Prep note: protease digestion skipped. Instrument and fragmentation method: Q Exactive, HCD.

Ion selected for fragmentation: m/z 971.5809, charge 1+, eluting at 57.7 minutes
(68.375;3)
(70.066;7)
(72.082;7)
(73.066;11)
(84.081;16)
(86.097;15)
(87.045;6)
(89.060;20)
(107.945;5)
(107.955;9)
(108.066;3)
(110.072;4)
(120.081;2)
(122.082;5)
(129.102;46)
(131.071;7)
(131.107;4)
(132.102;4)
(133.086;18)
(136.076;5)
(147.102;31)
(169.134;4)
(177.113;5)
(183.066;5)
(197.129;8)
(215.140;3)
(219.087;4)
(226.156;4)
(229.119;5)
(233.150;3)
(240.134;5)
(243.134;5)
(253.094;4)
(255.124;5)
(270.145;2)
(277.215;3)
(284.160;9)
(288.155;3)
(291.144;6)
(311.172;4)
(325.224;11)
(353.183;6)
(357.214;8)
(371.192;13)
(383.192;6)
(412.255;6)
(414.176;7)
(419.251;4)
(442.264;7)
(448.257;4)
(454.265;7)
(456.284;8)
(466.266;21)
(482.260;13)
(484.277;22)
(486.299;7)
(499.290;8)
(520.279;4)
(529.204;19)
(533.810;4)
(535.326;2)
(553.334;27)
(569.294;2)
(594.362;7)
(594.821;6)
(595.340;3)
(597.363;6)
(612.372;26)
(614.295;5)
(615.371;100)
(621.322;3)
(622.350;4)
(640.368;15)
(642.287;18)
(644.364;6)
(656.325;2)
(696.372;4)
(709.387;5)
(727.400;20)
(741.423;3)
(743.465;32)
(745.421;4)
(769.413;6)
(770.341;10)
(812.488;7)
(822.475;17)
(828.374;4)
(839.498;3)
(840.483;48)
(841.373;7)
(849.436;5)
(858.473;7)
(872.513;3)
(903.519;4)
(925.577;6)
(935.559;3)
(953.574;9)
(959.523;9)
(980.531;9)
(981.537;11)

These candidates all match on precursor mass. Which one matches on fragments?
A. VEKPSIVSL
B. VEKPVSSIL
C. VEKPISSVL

Which one? B, VEKPVSSIL. Totals of matched b and y ions: 8 for A, 12 for B and 9 for C.

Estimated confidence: 99%
Peak identities: 70.066 is immonium P; 72.082 is immonium V; 84.081 is immonium K-NH3; 86.097 is immonium L/I; 132.102 is y1; 229.119 is b2; 270.145 is internal SSI-H2O; 284.160 is internal PVS; 288.155 is internal SSI; 325.224 is internal KPV; 357.214 is b3; 371.192 is internal PVSS; 412.255 is internal KPVS; 419.251 is y4; 454.265 is b4; 484.277 is internal PVSSI; 535.326 is b5-H2O; 553.334 is b5; 597.363 is y6-H2O; 612.372 is a6; 615.371 is y6; 640.368 is b6; 709.387 is b7-H2O; 727.400 is b7; 743.465 is y7; 812.488 is a8; 822.475 is b8-H2O; 840.483 is b8; 872.513 is y8; 953.574 is p-H2O